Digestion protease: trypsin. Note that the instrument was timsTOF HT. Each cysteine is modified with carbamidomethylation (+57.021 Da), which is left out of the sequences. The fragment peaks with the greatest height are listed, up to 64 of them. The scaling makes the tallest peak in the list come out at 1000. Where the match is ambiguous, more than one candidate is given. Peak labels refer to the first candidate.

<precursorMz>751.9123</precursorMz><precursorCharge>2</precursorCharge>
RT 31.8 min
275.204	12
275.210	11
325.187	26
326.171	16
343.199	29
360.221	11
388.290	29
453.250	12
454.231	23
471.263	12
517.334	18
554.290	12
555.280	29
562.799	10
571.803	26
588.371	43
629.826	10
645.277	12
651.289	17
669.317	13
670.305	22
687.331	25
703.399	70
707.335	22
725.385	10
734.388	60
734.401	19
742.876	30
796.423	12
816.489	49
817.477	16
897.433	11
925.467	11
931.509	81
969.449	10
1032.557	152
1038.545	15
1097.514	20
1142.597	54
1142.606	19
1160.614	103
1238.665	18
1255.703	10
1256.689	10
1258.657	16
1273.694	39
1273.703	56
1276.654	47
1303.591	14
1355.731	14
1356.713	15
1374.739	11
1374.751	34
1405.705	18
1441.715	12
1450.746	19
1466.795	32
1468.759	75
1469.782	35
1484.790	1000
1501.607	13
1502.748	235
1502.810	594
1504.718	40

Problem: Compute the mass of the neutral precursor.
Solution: 1501.810 Da, the result of (m/z minus 1.00728) times 2.

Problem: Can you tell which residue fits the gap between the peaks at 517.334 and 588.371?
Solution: Between the peaks lies a gap of 71.037, matching alanine (A), for which the residue mass is 71.037.

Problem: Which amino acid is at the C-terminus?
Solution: K, that is, lysine.

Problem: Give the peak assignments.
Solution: y_2 +KK 275.210 | y_3 +I 388.290 | y_4 +E 517.334 | y_5 +A 588.371 | y_6 +D 703.399 | y_7 +I 816.489 | y_8 +D 931.509 | y_9 +T 1032.557 | y_10 +Q 1160.614 | y_11 +L 1273.703 | y_12 +T 1374.751 | b_3 +QTL 343.199 | b_4 +Q 471.263 | b_6 +TD 687.331 | b_12 1356.713 | y_10-H2O 1142.606 | y_10-H2O++ 571.803 | y_11-H2O 1255.703 | y_11-NH3 1256.689 | b_3-H2O 325.187 | b_3-NH3 326.171 | b_4-H2O 453.250 | b_4-NH3 454.231 | b_5-H2O 554.290 | b_5-NH3 555.280 | b_6-H2O 669.317 | b_6-NH3 670.305 | b_8-H2O 897.433 | b_9-NH3 969.449 | b_10-H2O 1097.514 | parent 1502.810

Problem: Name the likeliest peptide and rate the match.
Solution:
- QTLQTDIDAEIKK [0.99]